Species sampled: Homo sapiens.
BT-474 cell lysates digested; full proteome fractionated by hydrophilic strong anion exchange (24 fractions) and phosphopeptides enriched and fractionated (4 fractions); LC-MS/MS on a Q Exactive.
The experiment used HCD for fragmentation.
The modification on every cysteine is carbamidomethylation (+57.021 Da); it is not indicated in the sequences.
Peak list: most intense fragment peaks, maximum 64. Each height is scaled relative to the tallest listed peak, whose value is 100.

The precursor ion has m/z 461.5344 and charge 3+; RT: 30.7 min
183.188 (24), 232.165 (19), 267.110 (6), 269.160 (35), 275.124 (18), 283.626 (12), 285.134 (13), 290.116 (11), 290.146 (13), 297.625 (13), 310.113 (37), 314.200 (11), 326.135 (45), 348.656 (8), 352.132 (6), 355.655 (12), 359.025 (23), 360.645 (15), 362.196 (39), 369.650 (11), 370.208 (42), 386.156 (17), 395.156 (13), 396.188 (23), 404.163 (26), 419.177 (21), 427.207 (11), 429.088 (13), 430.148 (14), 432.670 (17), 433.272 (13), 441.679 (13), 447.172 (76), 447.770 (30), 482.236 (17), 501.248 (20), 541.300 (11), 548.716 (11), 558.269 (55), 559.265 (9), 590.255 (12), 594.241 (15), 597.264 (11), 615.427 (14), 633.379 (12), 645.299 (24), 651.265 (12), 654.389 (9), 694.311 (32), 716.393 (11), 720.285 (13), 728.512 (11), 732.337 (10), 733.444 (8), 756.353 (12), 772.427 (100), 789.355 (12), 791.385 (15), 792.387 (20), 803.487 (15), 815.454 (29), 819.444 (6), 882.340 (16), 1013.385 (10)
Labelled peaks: 269.16 (y2) | 275.12 (internal-HH) | 285.13 (internal-HF) | 290.12 (internal-GMT) | 297.63 (b4^2+) | 310.11 (b2) | 326.14 (b5^2+) | 360.65 (b6-H2O^2+) | 369.65 (b6^2+) | 370.21 (y3) | 404.16 (b7-H2O^2+) | 419.18 (a3) | 432.67 (b8-H2O^2+) | 441.68 (b8^2+) | 447.17 (b3) | 501.25 (y4) | 548.72 (b10-H2O^2+) | 558.27 (y5) | 594.24 (b4) | 645.30 (y6) | 651.27 (b5) | 720.29 (b6-H2O) | 732.34 (y7) | 789.36 (y8) | 882.34 (b8) | 1013.39 (b9)
Match: [+43.0058]-EHHFGSSGMTLH (confident, 99%)
PTMs: carbamylation on the N-terminus | Mass error: -1.4 ppm | Explained intensity: 47% | Protein match: Thyroid hormone receptor-associated protein 3 (THRAP3, Q9Y2W1) | Species: Homo sapiens | Measured neutral mass: 1381.581 Da | Order not shown by the fragments: E1-H2, L11-H12